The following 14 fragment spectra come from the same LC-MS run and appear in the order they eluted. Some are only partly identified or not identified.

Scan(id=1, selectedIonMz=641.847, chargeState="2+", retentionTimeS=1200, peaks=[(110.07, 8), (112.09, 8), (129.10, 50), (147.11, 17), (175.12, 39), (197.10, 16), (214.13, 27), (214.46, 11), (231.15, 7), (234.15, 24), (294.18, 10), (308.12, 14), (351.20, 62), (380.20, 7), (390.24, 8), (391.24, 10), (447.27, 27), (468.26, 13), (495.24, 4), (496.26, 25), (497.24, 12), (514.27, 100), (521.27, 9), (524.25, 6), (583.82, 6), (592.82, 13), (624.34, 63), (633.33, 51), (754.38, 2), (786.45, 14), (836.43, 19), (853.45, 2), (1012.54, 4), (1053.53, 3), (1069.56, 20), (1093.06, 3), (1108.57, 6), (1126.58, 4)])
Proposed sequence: GRGPELPEKGSR 90%
Interpreted peaks: {"precursor-NH3++": 633.33, "y1+": 175.12, "b2+": 214.13, "y4+": 447.27, "y10+": 1069.56, "b8+": 836.43, "b2-NH3+": 197.10, "y7+": 786.45, "b5+": 497.24, "immonium R-NH3": 112.09, "b11+": 1108.57, "y9+": 1012.54}

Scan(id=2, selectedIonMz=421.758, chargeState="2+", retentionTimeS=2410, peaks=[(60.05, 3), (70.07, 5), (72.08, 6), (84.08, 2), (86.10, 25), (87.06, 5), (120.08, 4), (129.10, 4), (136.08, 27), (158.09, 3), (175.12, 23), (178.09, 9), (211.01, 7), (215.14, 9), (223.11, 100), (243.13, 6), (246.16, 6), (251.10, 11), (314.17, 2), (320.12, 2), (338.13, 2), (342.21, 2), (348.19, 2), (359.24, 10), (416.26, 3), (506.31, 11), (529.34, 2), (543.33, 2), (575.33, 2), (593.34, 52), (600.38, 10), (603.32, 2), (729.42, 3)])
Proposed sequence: LEALLQR 99%
Interpreted peaks: {"immonium L/I": 86.10, "y1+": 175.12, "y5+": 600.38, "a2+": 215.14, "b2+": 243.13, "y6+": 729.42, "y1-NH3+": 158.09, "y3+": 416.26, "y4+": 529.34, "b3+": 314.17}
Likely also present: SYSFIAR [z=2] - y2+ 246.16, b2+ 251.10, b3+ 338.13, y3+ 359.24, y4+ 506.31, y5+ 593.34

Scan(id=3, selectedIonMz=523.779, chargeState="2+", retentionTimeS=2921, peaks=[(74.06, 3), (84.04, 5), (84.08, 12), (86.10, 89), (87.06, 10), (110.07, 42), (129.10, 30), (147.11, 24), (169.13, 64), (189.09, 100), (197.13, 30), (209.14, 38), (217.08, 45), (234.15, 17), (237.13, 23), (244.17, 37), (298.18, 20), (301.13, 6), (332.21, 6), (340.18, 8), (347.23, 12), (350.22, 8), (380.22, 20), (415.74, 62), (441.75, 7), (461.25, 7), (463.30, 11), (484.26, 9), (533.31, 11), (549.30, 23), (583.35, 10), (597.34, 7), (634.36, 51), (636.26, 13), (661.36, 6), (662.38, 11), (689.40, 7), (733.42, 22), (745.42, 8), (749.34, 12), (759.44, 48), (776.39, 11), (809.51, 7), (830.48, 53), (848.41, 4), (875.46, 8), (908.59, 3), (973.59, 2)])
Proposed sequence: SEPVTWLSK 99%
Interpreted peaks: {"a2+": 189.09, "immonium L/I": 86.10, "internal PV-CO": 169.13, "y7++": 415.74, "y7+": 830.48, "y5+": 634.36, "b2+": 217.08, "internal PV": 197.13, "y1-H2O+": 129.10, "y1+": 147.11, "y6+": 733.42, "internal PVT": 298.18, "y2+": 234.15, "immonium K-NH3": 84.08, "y3+": 347.23, "y4+": 533.31, "internal PVTW": 484.26, "internal PVTWL": 597.34, "immonium E-H2O": 84.04, "immonium T": 74.06}

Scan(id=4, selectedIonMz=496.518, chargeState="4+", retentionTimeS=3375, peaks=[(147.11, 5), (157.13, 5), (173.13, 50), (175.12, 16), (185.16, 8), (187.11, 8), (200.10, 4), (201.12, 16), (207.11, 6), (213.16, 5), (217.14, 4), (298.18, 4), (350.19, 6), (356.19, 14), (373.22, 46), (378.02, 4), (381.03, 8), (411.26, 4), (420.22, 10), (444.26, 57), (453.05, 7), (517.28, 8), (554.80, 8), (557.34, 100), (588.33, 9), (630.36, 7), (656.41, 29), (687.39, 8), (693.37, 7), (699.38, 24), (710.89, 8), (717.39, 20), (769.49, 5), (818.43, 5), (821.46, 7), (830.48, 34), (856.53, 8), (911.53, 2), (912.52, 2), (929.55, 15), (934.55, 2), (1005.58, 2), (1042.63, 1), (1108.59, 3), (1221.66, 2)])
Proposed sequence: TVFSQAQLCALKDRFQK 99%
Interpreted peaks: {"a2+": 173.13, "b2+": 201.12, "y12++": 710.89, "y9++": 554.80, "y5+": 693.37, "y6+": 821.46, "y1+": 147.11, "y14++": 818.43, "y9+": 1108.59, "y7+": 934.55, "y8+": 1005.58, "y10+": 1221.66}
Likely also present: KQYPISLVLAPTR [z=3] - y1+ 175.12, y3+ 373.22, b3+ 420.22, y4+ 444.26, y5+ 557.34, b5+ 630.36, y6+ 656.41, b6+ 717.39, y7+ 769.49, b7+ 830.48, y8+ 856.53, b8+ 929.55, b9+ 1042.63

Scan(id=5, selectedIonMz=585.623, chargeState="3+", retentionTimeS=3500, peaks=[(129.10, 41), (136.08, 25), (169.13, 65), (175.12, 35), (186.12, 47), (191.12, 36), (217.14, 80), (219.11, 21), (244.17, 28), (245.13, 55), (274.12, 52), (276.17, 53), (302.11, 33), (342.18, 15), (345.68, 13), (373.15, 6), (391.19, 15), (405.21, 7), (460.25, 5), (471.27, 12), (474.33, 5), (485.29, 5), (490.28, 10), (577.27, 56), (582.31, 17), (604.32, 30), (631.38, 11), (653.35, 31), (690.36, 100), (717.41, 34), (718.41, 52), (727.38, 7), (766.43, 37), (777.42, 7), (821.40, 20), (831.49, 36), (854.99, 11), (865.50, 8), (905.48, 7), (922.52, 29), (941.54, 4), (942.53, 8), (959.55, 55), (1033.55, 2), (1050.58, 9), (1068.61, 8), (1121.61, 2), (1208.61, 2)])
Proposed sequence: DWASSSAQGVIAAAQHR 99%
Interpreted peaks: {"a2+": 274.12, "y7+": 766.43, "y1+": 175.12, "b2+": 302.11, "y6+": 653.35, "y9+": 922.52, "y5+": 582.31, "internal AAAQ": 342.18, "y10+": 1050.58, "y8+": 865.50, "y15++": 727.38, "b3+": 373.15, "y10-NH3+": 1033.55, "y11+": 1121.61}

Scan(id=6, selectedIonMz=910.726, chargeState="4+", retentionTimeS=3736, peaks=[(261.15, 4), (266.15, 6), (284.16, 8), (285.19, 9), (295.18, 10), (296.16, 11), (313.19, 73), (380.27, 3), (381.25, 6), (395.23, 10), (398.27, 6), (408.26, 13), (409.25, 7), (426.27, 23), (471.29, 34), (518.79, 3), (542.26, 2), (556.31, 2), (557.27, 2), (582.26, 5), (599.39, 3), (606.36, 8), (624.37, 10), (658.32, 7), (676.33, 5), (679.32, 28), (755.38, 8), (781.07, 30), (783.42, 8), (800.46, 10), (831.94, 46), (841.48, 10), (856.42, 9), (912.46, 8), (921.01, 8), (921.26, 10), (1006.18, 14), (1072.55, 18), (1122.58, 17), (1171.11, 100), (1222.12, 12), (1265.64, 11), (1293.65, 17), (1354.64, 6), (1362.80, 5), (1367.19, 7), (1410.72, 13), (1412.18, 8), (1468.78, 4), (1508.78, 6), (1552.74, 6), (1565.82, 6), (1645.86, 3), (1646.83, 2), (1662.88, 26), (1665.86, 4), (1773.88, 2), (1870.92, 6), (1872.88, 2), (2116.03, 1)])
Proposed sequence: QALLPTPVSFGSTPPSPYHPPPQSEQVNSKPLNK 90%
Interpreted peaks: {"y21++": 1171.11, "b3+": 313.19, "y15++": 831.94, "y4+": 471.29, "y21+++": 781.07, "internal PPSPYH": 679.32, "y15+": 1662.88, "b4+": 426.27, "y20++": 1122.58, "y24++": 1293.65, "y28+++": 1006.18, "y26++": 1410.72, "b4-H2O+": 408.26, "b3-NH3+": 296.16, "b6+": 624.37, "internal PTPV": 395.23, "b3-H2O+": 295.18, "y7+": 800.46, "a3+": 285.19, "b6-H2O+": 606.36, "y14++": 783.42, "internal PVS": 284.16, "b4-NH3+": 409.25, "y25++": 1367.19, "y14+": 1565.82, "a4+": 398.27, "y28++": 1508.78, "internal PVS-H2O": 266.15, "internal PSPYH": 582.26, "y2+": 261.15, "y13+": 1468.78, "y5+": 599.39, "y15-NH3+": 1645.86}

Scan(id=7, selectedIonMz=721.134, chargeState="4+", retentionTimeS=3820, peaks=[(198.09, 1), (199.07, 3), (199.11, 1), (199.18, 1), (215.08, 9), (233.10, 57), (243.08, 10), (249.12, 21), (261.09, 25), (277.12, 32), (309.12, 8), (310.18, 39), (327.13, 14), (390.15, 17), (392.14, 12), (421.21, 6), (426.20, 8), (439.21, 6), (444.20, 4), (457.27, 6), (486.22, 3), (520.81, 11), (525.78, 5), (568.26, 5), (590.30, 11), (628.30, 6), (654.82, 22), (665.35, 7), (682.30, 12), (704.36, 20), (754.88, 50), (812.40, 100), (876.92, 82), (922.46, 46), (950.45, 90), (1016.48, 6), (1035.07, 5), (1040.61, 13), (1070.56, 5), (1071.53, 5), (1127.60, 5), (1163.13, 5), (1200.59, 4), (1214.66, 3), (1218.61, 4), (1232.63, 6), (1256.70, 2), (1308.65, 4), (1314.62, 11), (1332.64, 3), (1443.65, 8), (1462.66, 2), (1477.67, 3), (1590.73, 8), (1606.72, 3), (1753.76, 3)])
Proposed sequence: ESQVIADAEVVQEQVKEETAIKPAAAK 60%; or anything else 40%
Interpreted peaks: {"b3-H2O+": 327.13, "b4-H2O+": 426.20, "y5+": 457.27, "y21++": 1127.60, "y22++": 1163.13, "b4+": 444.20, "b2-H2O+": 199.07, "y12+": 1256.70}

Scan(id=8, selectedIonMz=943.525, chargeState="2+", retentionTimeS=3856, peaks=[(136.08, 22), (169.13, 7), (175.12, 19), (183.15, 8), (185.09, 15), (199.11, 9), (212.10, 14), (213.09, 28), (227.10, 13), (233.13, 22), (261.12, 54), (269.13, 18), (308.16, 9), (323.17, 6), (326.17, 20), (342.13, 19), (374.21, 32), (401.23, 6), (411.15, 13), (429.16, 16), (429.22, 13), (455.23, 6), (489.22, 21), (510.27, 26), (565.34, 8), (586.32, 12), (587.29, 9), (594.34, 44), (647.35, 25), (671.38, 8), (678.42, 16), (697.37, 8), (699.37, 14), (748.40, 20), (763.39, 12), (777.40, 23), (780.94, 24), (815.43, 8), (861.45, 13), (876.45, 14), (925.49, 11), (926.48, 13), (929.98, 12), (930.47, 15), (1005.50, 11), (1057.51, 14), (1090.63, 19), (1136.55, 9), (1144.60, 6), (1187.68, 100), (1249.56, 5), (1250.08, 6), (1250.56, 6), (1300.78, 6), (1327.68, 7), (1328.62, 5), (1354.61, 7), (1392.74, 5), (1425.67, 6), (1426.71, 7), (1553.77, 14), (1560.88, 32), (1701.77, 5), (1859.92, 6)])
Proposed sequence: DPIPYLPPLEKLPHEK 90%
Interpreted peaks: {"y10+": 1187.68, "y10++": 594.34, "internal IPY": 374.21, "y13+": 1560.88, "b2+": 213.09, "y4+": 510.27, "y13++": 780.94, "immonium Y": 136.08, "b3+": 326.17, "y9+": 1090.63, "internal PPLEKL": 678.42, "a2+": 185.09, "b6+": 699.37, "b3-H2O+": 308.16, "internal PPLEK": 565.34}

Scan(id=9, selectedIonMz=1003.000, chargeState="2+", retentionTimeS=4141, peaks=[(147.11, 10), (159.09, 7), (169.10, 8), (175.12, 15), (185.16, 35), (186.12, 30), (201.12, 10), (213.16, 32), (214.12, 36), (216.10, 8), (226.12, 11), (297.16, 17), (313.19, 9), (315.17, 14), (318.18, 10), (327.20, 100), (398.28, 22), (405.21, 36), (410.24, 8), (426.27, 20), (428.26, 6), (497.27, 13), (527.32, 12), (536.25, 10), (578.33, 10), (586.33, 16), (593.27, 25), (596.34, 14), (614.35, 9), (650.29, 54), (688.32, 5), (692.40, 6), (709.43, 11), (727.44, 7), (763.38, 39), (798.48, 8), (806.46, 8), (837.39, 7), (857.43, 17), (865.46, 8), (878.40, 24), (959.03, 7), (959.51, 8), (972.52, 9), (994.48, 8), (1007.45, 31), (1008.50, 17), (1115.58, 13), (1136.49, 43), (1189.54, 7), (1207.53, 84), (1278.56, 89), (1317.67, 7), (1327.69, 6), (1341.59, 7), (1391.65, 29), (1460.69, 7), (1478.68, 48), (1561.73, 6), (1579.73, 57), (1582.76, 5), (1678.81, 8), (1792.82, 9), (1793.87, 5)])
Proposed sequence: IVNVTSLAAEEDLGGMSGNK 99%
Interpreted peaks: {"b3+": 327.20, "y13+": 1278.56, "y12+": 1207.53, "y16+": 1579.73, "y7+": 650.29, "y15+": 1478.68, "y11+": 1136.49, "y8+": 763.38, "internal VN": 214.12, "y4+": 405.21, "a2+": 185.16, "b2+": 213.16, "y10+": 1007.45, "internal VN-CO": 186.12, "y14+": 1391.65, "y6+": 593.27, "y9+": 878.40, "a4+": 398.28, "b4+": 426.27, "internal NVT-H2O": 297.16, "b6-H2O+": 596.34, "internal NVT": 315.17, "b5+": 527.32, "b7-H2O+": 709.43, "y3+": 318.18, "internal VT": 201.12, "y1+": 147.11, "y5+": 536.25, "internal VNV": 313.19, "b6+": 614.35, "b7+": 727.44}

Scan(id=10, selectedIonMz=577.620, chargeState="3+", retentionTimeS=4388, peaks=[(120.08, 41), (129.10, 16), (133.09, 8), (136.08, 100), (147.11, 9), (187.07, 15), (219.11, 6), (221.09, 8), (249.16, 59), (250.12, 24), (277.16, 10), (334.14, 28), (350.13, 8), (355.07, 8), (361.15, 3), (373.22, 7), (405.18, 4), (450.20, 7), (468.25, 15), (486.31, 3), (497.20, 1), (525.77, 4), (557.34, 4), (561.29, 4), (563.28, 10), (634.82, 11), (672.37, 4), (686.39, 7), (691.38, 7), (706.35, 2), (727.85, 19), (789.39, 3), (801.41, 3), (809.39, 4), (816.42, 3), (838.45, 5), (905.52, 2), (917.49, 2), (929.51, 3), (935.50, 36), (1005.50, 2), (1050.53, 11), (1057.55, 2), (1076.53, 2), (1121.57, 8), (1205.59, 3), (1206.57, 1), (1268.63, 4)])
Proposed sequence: LYGEFADPFKLAECK 99%
Interpreted peaks: {"immonium Y": 136.08, "a2+": 249.16, "immonium F": 120.08, "y8+": 935.50, "internal GEF": 334.14, "y2+": 250.12, "y13++": 727.85, "y1-H2O+": 129.10, "internal GE": 187.07, "y8++": 468.25, "y9+": 1050.53, "y11++": 634.82, "y5+": 563.28, "b2+": 277.16, "y1+": 147.11, "internal YGE": 350.13, "y10+": 1121.57, "internal YG": 221.09, "y6+": 691.38, "internal PFKLAE": 686.39, "internal PFK": 373.22, "y4+": 450.20, "internal FA": 219.11, "y7+": 838.45, "y14++": 809.39, "internal PFKLA": 557.34, "y9++": 525.77, "y11+": 1268.63, "internal GEFA": 405.18, "y3-H2O+": 361.15, "y8-H2O+": 917.49, "internal YGEF": 497.20}

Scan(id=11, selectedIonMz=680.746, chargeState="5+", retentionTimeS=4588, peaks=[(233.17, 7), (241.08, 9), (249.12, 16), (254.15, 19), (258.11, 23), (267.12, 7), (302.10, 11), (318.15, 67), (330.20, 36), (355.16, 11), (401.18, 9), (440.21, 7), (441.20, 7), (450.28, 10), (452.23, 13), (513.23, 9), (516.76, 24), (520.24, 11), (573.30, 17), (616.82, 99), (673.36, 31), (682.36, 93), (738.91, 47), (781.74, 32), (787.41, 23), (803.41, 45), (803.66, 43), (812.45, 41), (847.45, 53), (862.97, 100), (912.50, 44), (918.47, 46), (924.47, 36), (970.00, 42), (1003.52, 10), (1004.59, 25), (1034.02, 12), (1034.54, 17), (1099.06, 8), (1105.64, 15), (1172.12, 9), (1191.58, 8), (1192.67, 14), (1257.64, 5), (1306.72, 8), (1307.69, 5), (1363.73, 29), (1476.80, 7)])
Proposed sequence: TAQETVQEGIFEKHLDDLISIEEDAGTRVR 90%
Interpreted peaks: {"y11++": 616.82, "y17++": 970.00, "y6++": 330.20, "y20+++": 781.74, "y12++": 673.36, "y9++": 516.76, "y14++": 787.41, "y10++": 573.30, "y8++": 452.23, "b5-H2O+": 513.23, "y20++": 1172.12}
Likely also present: M(ox)AVTFIGNSTAIQELFKR [z=3] - b3+ 318.15, y3+ 450.28, y8+ 1004.59, y9+ 1105.64, y10+ 1192.67, y11+ 1306.72, y12+ 1363.73

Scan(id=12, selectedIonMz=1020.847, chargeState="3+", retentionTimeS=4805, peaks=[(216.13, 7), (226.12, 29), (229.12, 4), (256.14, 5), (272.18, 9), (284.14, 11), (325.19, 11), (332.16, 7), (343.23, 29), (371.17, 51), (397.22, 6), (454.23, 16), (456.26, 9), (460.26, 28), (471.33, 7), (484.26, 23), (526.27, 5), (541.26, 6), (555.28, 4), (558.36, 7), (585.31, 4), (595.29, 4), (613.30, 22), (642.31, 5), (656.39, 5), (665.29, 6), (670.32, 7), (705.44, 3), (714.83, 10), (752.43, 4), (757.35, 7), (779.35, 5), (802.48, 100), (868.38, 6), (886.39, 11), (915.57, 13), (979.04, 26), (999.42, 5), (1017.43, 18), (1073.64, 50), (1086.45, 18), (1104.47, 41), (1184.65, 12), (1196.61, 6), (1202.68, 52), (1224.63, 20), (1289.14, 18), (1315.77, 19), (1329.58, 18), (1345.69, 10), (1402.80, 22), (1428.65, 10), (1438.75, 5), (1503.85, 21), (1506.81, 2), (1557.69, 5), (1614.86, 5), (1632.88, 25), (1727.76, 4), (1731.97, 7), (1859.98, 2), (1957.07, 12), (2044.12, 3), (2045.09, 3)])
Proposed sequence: PSWLEGSEMSPQVETSIEGTIPFSKPVK 40%; or SPWLEGSEMSPQVETSIEGTIPFSKPVK 35%; or anything else 25%
Interpreted peaks (top candidate): {"y7+": 802.48, "y11+": 1202.68, "b3+": 371.17, "y10+": 1073.64, "b10+": 1104.47, "internal PQ": 226.12, "y3+": 343.23, "internal PFSK": 460.26, "y18++": 979.04, "y15+": 1632.88, "b4+": 484.26, "y13+": 1402.80, "b5+": 613.30, "y14+": 1503.85, "y23++": 1224.63, "y12+": 1315.77, "b10-H2O+": 1086.45, "y24++": 1289.14, "b12+": 1329.58, "internal PQVE": 454.23, "y8+": 915.57, "y18+": 1957.07, "b8+": 886.39, "internal PQV": 325.19, "b13+": 1428.65, "y25++": 1345.69, "a4+": 456.26, "y16+": 1731.97, "y4+": 471.33, "y5+": 558.36, "b6+": 670.32, "b7+": 757.35, "internal PFS": 332.16, "internal SK": 216.13, "b8-H2O+": 868.38, "b9-H2O+": 999.42, "y15-H2O+": 1614.86, "internal PQVETS": 642.31, "b14+": 1557.69, "internal VE": 229.12, "b5-H2O+": 595.29, "internal PQVET": 555.28, "y14++": 752.43, "b16-H2O+": 1727.76, "y6+": 705.44, "y19+": 2044.12}

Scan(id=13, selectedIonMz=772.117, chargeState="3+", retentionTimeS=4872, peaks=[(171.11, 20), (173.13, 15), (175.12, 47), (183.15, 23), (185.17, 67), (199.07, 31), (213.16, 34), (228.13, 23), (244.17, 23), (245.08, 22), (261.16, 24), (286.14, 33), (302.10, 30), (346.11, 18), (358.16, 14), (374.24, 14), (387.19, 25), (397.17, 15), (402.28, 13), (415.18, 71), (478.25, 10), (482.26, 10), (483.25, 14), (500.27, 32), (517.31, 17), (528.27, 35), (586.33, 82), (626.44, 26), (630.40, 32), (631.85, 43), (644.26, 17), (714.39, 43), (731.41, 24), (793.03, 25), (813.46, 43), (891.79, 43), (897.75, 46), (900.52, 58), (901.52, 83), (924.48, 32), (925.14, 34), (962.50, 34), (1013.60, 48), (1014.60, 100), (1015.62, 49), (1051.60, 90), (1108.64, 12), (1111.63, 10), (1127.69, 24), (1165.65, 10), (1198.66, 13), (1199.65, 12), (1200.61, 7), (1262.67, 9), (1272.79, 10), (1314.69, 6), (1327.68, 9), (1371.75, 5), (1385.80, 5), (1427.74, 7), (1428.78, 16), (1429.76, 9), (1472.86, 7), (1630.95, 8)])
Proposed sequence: VLSEAAISASLEKFEIPLKIR 90%
Interpreted peaks: {"y19++": 1051.60, "a2+": 185.17, "y1+": 175.12, "b2+": 213.16, "b5+": 500.27, "y5+": 626.44, "b14-H2O+": 1428.78, "b5-H2O+": 482.26, "b14-NH3+": 1429.76, "y14+": 1630.95}
Likely also present: IGDEIIAVNELLNK [z=2] - b2+ 171.11, y2+ 261.16, b3+ 286.14, y3+ 374.24, b4+ 415.18, b5+ 528.27, y8+ 900.52, y9+ 1013.60

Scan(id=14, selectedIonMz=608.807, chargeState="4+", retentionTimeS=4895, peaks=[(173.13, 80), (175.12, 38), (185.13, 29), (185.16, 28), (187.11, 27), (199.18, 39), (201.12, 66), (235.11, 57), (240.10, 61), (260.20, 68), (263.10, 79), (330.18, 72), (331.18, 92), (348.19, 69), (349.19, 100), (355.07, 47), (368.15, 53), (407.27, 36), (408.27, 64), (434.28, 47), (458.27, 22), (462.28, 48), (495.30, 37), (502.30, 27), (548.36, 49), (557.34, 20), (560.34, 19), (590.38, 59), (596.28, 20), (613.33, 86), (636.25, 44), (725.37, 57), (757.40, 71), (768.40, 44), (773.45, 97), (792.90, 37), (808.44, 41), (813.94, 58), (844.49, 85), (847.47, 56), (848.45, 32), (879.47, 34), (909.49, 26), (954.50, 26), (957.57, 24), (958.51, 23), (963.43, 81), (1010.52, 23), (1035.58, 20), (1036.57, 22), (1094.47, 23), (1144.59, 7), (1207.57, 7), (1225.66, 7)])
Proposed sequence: (pyro)-QQQMHIVDMLSKEIHELQNK 90%
Interpreted peaks: {"y10++": 613.33, "b8+": 963.43, "b2+": 240.10, "y6+": 768.40, "b5+": 636.25, "y13++": 792.90, "y4+": 502.30, "y8+": 1010.52, "y16-H2O++": 958.51, "b9+": 1094.47, "y10+": 1225.66, "b10+": 1207.57}

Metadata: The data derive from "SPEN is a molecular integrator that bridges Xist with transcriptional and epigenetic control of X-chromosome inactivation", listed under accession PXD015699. Species sampled: Mus musculus. The study asks how the Xist-binding protein SPEN mediates gene silencing during X-chromosome loss of activity in mouse embryos and embryonic stem cells. Proteomics after GFP-trap pull-down from nuclear extracts was used to identify protein partners of SPEN's SPOC domain. The sample: material: nuclear extract; extract: GFP-trap immunoprecipitate. Protein digestion was performed with trypsin. Recorded with HCD fragmentation (instrument: Q Exactive HF-X).